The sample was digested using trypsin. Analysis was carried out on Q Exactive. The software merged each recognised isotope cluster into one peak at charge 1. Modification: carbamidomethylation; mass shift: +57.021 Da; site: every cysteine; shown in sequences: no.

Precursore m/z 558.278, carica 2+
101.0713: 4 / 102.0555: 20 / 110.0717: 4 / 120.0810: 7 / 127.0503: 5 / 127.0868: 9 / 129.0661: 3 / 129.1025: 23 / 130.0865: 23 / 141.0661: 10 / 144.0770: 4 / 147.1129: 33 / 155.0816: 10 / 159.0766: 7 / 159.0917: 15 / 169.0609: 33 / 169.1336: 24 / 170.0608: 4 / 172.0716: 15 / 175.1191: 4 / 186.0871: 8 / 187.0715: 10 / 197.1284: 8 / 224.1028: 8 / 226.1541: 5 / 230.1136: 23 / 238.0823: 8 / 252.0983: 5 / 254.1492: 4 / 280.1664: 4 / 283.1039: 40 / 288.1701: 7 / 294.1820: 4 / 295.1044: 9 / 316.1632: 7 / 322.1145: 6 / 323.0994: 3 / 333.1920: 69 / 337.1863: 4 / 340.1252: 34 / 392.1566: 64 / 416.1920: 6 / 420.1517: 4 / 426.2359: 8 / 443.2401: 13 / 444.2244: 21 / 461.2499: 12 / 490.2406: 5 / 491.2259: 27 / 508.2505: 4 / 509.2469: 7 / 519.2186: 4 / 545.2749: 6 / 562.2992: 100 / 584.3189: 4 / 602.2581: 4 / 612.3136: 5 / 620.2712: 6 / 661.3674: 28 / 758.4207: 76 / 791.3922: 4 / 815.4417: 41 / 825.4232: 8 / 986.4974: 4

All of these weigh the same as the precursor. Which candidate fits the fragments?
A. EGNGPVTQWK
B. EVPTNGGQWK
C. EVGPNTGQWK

EGNGPVTQWK, choice A.

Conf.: 0.99
Assigned peaks:
y4 562.2992
y6 758.4207
y2 333.1920
y7 815.4417
b3-H2O 283.1039
b4-H2O 340.1252
y1 147.1129
b2-H2O 169.0609
y5 661.3674
internal PV-CO 169.1336
y1-H2O 129.1025
internal TQ 230.1136
y1-NH3 130.0865
y3-NH3 444.2244
a1 102.0555
internal GN 172.0716
immonium W 159.0917
y3-H2O 443.2401
y3 461.2499
b2 187.0715
internal GP 155.0816
internal GP-CO 127.0868
internal PVTQ 426.2359
internal PV 197.1284
y2-NH3 316.1632
a2 159.0766
y4-NH3 545.2749
internal TQW 416.1920
internal PVTQW 612.3136
internal GN-CO 144.0770
internal GPV 254.1492
immonium Q 101.0713
y9 986.4974